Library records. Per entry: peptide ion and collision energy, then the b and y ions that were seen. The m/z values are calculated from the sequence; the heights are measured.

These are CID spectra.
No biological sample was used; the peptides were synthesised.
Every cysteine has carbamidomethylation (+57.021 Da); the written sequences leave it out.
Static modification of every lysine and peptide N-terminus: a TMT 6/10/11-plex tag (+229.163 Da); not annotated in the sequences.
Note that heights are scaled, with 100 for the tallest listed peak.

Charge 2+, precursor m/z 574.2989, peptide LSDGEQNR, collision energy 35
175.119 3 [y1];
289.162 1 [y2];
343.254 10 [b1];
417.220 19 [y3];
430.286 6 [b2];
545.313 96 [b3];
546.263 22 [y4];
602.335 13 [b4];
603.284 100 [y5];
718.311 5 [y6];
731.377 32 [b5];
805.344 19 [y7];
859.436 12 [b6];
973.479 12 [b7]

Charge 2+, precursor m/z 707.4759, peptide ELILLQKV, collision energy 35
358.747 3 [y4++];
359.213 47 [b1];
471.831 6 [y6++];
472.297 68 [b2];
475.344 35 [y2];
585.381 100 [b3];
603.403 50 [y3];
648.936 86 [b7++];
698.465 47 [b4];
716.487 57 [y4];
811.549 48 [b5];
829.571 94 [y5];
939.608 27 [b6];
942.655 47 [y6];
1055.739 39 [y7]

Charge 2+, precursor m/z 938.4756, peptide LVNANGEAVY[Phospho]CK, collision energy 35
343.254 70 [b1];
376.276 33 [y1];
442.323 70 [b2];
536.306 46 [y2];
556.366 81 [b3];
625.278 1 [y8++];
627.403 59 [b4];
717.818 1 [y10++];
741.446 91 [b5];
767.352 6 [y11++];
779.336 100 [y3];
798.467 30 [b6];
878.404 53 [y4];
927.510 67 [b7];
949.442 98 [y5];
998.547 58 [b8];
1078.484 6 [y6];
1097.615 76 [b9];
1135.506 72 [y7];
1249.549 49 [y8];
1320.586 47 [y9];
1340.645 25 [b10];
1434.629 59 [y10];
1500.676 15 [b11];
1533.697 34 [y11]

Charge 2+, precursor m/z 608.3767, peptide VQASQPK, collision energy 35
329.239 49 [b1];
376.276 22 [y1];
380.232 3 [y5++];
444.261 1 [y6++];
457.297 37 [b2];
473.328 100 [y2];
528.334 31 [b3];
601.387 15 [y3];
615.366 7 [b4];
688.419 26 [y4];
743.425 70 [b5];
759.456 23 [y5];
840.478 3 [b6];
887.515 48 [y6]

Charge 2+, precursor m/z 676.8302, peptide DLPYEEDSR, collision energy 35
262.151 100 [y2];
345.197 66 [b1];
377.178 22 [y3];
458.281 46 [b2];
506.221 20 [y4];
555.334 2 [b3];
635.263 20 [y5];
718.397 17 [b4];
847.440 24 [b5];
895.379 27 [y7];
976.482 12 [b6];
1008.463 12 [y8];
1091.509 44 [b7];
1178.542 7 [b8]

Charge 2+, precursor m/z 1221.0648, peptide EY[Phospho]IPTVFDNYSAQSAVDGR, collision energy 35
347.167 1 [y3];
359.213 5 [b1];
446.236 2 [y4];
517.273 4 [y5];
602.242 19 [b2];
604.305 8 [y6];
715.327 60 [b3];
732.363 5 [y7];
803.401 12 [y8];
812.379 3 [b4];
815.379 1 [y15++];
863.905 2 [y16++];
890.433 16 [y9];
913.427 6 [b5];
1012.495 9 [b6];
1053.496 11 [y10];
1159.564 18 [b7];
1167.539 100 [y11];
1274.591 69 [b8];
1282.566 17 [y12];
1388.634 8 [b9];
1429.634 48 [y13];
1528.703 12 [y14];
1551.697 11 [b10];
1629.750 4 [y15];
1638.729 1 [b11];
1709.766 18 [b12];
1726.803 70 [y16];
1837.825 6 [b13];
1839.887 6 [y17]